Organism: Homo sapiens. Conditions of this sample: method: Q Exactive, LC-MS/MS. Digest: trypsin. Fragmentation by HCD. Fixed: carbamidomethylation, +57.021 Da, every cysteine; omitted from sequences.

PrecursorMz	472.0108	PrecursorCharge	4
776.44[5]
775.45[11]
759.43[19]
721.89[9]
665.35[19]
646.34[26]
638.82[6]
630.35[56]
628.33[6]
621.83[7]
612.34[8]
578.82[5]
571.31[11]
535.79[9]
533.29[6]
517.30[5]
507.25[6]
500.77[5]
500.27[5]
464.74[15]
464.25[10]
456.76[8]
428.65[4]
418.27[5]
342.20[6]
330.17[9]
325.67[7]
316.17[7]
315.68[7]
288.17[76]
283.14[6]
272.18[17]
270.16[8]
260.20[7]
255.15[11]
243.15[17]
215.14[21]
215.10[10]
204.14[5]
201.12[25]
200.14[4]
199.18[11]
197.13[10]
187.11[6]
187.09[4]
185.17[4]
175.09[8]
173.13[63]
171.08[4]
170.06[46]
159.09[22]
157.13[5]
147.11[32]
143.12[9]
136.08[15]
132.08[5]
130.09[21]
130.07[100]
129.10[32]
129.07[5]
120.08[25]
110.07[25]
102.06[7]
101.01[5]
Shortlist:
- SLEIISTAASHSNSAIRK, high
Modifications: none
Elemental formula: C79H137N25O28
Share of listed intensity explained: 31%
Cleavages seen: 11 of 17
Taxon: Homo sapiens
Residues the ladder does not order: S1-L2, S12-R17
Matched peaks: 102.06 immonium E | 110.07 immonium H | 129.10 y1-H2O+ | 130.09 y1-NH3+ | 147.11 y1+ | 173.13 a2+ | 200.14 y3-NH3++ | 201.12 b2+ | 330.17 b3+ | 456.76 y8++ | 500.27 y9++ | 500.77 y9++ M+1 | 535.79 y10++ | 571.31 y11++ | 621.83 y12++ | 665.35 y13++ | 721.89 y14++ | 775.45 y7+